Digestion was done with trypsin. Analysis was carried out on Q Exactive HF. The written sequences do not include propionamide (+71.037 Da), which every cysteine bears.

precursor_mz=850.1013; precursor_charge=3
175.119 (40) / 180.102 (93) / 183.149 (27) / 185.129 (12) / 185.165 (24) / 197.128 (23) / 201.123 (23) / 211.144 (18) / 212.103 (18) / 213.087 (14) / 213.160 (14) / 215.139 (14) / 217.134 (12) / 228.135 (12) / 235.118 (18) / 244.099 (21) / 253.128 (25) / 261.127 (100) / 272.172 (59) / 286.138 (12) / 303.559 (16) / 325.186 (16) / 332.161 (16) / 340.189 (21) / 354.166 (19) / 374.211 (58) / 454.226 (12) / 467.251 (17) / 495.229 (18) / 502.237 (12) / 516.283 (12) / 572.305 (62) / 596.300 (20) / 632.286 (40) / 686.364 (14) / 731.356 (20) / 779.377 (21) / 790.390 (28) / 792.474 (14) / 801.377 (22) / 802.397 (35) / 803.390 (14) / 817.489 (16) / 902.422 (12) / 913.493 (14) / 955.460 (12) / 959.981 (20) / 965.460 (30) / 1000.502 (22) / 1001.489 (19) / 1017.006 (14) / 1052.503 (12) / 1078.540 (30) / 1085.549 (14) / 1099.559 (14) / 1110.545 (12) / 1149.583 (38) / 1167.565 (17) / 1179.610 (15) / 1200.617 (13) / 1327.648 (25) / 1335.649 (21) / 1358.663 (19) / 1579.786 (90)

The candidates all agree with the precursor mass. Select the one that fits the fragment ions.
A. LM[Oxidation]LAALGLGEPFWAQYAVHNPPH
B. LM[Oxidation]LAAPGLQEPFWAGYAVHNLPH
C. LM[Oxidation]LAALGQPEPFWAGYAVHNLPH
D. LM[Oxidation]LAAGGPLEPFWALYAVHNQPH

D - LM[Oxidation]LAAGGPLEPFWALYAVHNQPH.

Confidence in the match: 0.99
Peak assignments:
* 197.128 = b2-64
* 212.103 = int. GGP
* 235.118 = y2-18
* 253.128 = y2
* 261.127 = b2
* 325.186 = int. GGPL
* 332.161 = int. M[Oxidation]LA
* 374.211 = b3
* 495.229 = y4
* 516.283 = b5
* 632.286 = y5
* 731.356 = y6
* 790.390 = y13(2+)
* 802.397 = y7
* 959.981 = y16(2+)
* 965.460 = y8
* 1017.006 = y18(2+)
* 1052.503 = y19(2+)
* 1078.540 = y9
* 1149.583 = y10
* 1335.649 = y11
* 1579.786 = y13